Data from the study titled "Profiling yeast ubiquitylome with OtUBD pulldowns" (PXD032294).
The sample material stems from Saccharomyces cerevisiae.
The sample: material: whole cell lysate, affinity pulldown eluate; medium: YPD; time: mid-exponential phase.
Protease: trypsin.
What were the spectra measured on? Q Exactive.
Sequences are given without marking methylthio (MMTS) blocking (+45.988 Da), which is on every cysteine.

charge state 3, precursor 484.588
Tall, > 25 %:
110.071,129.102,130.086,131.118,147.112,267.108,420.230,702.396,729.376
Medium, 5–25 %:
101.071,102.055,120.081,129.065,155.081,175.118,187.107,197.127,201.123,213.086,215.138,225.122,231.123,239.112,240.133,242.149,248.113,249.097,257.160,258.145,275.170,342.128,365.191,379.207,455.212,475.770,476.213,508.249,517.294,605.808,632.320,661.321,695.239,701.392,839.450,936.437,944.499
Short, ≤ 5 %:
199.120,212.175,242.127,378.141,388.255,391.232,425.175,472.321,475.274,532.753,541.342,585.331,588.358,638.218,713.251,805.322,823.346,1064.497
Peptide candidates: {"LQHESKPDEIQK": "99%"}
PTMs: none
Formula: C62H102N18O22
Matched intensity: 68%
Backbone bonds with an ion: 9 of 11
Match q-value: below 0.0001
Organism: Saccharomyces cerevisiae
Neutral mass: 1450.742 Da
Order not shown by the fragments: L1-Q2, S5-K6
What each peak is:
- imm. Q, 101.071
- imm. E, 102.055
- imm. H, 110.071
- y1-H2O, 129.102
- y1-NH3, 130.086
- y1, 147.112
- internal-PD, 213.086
- b2-NH3, 225.122
- internal-HE-CO, 239.112
- b2, 242.149
- internal-HE-H2O, 249.097
- y2-H2O, 257.160
- y2-NH3, 258.145
- internal-HE, 267.108
- y2, 275.170
- internal-PDE, 342.128
- y6++, 365.191
- b3, 379.207
- y3, 388.255
- y7-H2O++, 420.230
- internal-PDEI, 455.212
- b4, 508.249
- y4, 517.294
- b9++, 532.753
- y10++, 605.808
- y5, 632.320
- y11-NH3++, 661.321
- y6, 729.376
- y7-H2O, 839.450
- y8, 944.499
- b9, 1064.497